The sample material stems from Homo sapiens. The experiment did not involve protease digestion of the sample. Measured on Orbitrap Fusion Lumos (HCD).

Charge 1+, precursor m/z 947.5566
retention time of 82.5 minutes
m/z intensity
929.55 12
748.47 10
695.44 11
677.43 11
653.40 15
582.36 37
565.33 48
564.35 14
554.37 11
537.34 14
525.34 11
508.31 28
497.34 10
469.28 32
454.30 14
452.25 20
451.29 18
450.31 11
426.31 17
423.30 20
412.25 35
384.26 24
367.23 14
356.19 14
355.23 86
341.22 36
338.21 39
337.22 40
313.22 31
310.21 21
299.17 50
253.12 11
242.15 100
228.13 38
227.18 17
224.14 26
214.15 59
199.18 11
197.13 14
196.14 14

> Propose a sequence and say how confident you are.
#1 QIILGGLAY [almost certain, 99%]

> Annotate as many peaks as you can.
253.12 y2; 242.15 b2; 355.23 b3; 525.34 b5; 582.36 b6; 695.44 b7; 450.31 b4-H2O; 451.29 b4-NH3; 508.31 b5-NH3; 564.35 b6-H2O; 565.33 b6-NH3; 677.43 b7-H2O; 748.47 b8-H2O; 214.15 a2; 497.34 a5; 554.37 a6; 929.55 precursor-H2O; 199.18 internal II-CO; 227.18 internal II; 228.13 internal LGG; 299.17 internal GGLA; 341.22 internal ILGG

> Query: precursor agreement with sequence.
The calculated value is m/z 947.5560, and the resulting error is +0.6 ppm.

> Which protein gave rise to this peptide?
Solute carrier family 22 member 10 (SLC22A10, Q63ZE4), residues 245 to 253.